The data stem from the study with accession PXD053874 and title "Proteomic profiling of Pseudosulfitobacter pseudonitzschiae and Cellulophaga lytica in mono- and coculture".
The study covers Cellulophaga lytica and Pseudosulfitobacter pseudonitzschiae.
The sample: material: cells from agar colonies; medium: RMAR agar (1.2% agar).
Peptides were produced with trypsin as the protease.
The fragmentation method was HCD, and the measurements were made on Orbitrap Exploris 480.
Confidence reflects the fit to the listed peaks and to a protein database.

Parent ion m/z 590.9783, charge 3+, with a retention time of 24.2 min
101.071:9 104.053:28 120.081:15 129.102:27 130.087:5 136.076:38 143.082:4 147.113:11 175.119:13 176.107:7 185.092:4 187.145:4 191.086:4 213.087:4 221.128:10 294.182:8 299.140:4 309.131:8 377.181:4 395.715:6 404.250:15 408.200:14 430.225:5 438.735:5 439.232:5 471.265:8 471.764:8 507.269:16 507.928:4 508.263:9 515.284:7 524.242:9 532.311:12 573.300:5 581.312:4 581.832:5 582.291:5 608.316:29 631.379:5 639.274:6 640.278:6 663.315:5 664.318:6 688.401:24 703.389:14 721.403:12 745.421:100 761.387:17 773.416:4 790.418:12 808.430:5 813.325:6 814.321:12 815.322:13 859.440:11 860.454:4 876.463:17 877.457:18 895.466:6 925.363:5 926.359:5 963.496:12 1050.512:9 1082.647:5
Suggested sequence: NGHVVTISSMGGVQGSLK
ID confidence: almost certain
Mods: none
Elemental formula: C74H127N23O25S
Calculated mass: 1769.9094 Da
From protein: Short-chain dehydrogenase/reductase SDR (Celly_2074, F0REC0)
Position in protein: 121-138
Organism: Cellulophaga lytica
Peak identities:
  101.071 imm Q
  104.053 imm M
  129.102 y1-H2O
  130.087 y1-NH3
  147.113 y1
  309.131 b3
  395.715 b8-H2O++
  404.250 y4
  408.200 b4
  430.225 y9-NH3++
  438.735 y9++
  439.232 b9-H2O++
  507.269 b5
  515.284 y5-NH3
  532.311 y5
  573.300 y12-H2O++
  608.316 b6
  631.379 y6
  688.401 y7
  703.389 b7-H2O
  721.403 b7
  745.421 y8
  790.418 b8-H2O
  808.430 b8
  859.440 y9-NH3
  876.463 y9
  877.457 b9-H2O
  895.466 b9
  963.496 y10